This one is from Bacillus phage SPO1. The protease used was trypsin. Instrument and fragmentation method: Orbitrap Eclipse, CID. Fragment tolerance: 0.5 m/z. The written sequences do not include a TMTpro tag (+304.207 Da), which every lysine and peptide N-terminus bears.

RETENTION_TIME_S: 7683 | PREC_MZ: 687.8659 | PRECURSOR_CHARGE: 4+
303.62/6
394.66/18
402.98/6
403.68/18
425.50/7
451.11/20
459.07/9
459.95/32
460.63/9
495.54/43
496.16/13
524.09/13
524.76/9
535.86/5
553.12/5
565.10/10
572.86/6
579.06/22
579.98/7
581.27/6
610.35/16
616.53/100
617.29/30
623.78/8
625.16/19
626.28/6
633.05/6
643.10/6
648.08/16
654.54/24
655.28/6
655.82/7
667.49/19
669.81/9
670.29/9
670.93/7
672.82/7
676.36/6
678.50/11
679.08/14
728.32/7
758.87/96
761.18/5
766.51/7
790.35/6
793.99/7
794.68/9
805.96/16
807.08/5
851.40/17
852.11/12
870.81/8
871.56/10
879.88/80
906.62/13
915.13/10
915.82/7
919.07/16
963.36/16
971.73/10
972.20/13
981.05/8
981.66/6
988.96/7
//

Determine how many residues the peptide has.
It contains 20 residues.

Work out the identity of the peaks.
579.06 → y7++
758.87 → y10++
793.99 → y11++
851.40 → y12++
879.88 → y13++
971.73 → y15++
648.08 → y15+++
459.07 → b2+
805.96 → b5+
495.54 → b7++
616.53 → b10++
459.95 → y5++ or b6++
915.13 → y14++ or b15++
919.07 → b6+ or y5+
807.08 → b5+ isotope

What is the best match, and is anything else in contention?
PGM(ox)TVIAGNAFPDTHPEIEK
Estimated confidence: secure

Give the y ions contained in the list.
y7, y10, y11, y12, y13 and y15.